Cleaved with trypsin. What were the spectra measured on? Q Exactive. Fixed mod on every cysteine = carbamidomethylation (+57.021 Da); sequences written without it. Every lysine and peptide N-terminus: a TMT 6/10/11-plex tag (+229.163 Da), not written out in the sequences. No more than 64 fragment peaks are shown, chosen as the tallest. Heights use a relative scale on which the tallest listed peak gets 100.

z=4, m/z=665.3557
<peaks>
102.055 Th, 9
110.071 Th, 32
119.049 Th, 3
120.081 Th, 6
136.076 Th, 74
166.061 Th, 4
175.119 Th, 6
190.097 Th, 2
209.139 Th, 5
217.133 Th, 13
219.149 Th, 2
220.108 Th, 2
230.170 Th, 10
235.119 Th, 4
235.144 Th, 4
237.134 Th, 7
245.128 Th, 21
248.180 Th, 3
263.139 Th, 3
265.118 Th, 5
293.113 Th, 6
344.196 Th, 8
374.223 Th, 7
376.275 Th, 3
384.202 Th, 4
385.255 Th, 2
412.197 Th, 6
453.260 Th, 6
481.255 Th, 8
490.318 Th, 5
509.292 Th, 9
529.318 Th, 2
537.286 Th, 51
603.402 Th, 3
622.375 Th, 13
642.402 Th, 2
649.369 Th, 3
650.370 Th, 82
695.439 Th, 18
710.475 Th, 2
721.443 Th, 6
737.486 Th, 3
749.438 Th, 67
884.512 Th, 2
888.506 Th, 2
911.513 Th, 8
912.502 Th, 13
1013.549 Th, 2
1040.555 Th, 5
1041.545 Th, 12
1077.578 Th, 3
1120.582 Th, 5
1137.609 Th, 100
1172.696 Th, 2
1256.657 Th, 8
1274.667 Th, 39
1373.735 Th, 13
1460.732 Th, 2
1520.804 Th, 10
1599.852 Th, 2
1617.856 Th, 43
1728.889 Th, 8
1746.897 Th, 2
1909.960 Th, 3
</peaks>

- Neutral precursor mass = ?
  2657.394 Da [(m/z − 1.00728) × 4].

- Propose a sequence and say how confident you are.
  GSYIVYEPFVHPETDKYR
Certainty: 0.99

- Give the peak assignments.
  175.119 is y1, 695.439 is y3, 911.513 is y5, 1040.555 is y6, 1137.609 is y7, 1274.667 is y8, 1373.735 is y9, 1520.804 is y10, 1617.856 is y11, 1746.897 is y12, 1909.960 is y13, 374.223 is b2, 537.286 is b3, 650.370 is b4, 749.438 is b5, 912.502 is b6, 1041.545 is b7, 1256.657 is y8-H2O, 1599.852 is y11-H2O, 1728.889 is y12-H2O, 1120.582 is b8-H2O, 509.292 is a3, 622.375 is a4, 721.443 is a5, 884.512 is a6, 1013.549 is a7, 209.139 is internal-VH-CO, 217.133 is internal-PF-CO, 235.119 is internal-HP, 235.144 is internal-VY-CO, 237.134 is internal-VH, 245.128 is internal-PF, 263.139 is internal-VY, 265.118 is internal-YE-CO, 293.113 is internal-YE, 344.196 is internal-PFV, 384.202 is internal-FVH, 481.255 is internal-PFVH, 102.055 is imm E, 110.071 is imm H, 120.081 is imm F, 136.076 is imm Y, 230.170 is cleaved tag